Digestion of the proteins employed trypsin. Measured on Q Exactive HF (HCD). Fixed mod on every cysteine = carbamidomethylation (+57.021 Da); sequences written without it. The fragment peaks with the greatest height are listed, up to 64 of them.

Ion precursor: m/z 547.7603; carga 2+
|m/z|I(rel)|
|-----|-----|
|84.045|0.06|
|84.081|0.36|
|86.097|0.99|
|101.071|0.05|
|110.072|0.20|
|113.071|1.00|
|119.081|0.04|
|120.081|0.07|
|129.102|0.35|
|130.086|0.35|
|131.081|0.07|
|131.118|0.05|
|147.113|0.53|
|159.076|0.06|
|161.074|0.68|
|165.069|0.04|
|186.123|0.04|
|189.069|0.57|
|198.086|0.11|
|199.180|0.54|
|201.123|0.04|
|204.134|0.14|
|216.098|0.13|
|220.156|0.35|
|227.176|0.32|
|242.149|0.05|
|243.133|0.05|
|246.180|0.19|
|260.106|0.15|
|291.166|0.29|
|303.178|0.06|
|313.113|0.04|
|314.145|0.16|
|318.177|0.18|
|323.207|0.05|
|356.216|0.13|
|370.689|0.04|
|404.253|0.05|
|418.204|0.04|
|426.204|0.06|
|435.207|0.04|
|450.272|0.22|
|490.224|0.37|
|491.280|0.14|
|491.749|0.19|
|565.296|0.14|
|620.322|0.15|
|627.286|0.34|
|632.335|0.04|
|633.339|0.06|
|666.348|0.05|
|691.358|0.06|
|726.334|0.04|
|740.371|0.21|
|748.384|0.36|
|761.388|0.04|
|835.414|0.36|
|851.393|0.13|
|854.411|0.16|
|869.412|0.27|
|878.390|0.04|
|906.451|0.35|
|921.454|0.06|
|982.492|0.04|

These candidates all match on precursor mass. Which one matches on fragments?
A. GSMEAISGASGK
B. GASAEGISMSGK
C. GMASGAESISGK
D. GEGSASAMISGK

The answer is C. Matches among the b and y ions: 3 for A, 4 for B, 12 for C and 4 for D.

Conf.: very high, 99%
Assigned peaks: 147.113 is y1; 204.134 is y2; 291.166 is y3; 404.253 is y4; 491.280 is y5; 620.322 is y6; 691.358 is y7; 748.384 is y8; 835.414 is y9; 906.451 is y10; 189.069 is b2; 260.106 is b3; 129.102 is y1-H2O; 130.086 is y1-NH3; 186.123 is y2-H2O; 161.074 is a2; 131.081 is int. AS-CO; 159.076 is int. AS; 198.086 is int. ASG-H2O; 201.123 is int. SI; 216.098 is int. ASG; 84.045 is immonium E-H2O; 84.081 is immonium K-NH3; 86.097 is immonium L/I
Likely co-fragmented peptide: LLELHGDGGGK [z=2] - 227.176 is b2; 318.177 is y4; 356.216 is b3; 490.224 is y6; 627.286 is y7; 740.371 is y8; 869.412 is y9; 982.492 is y10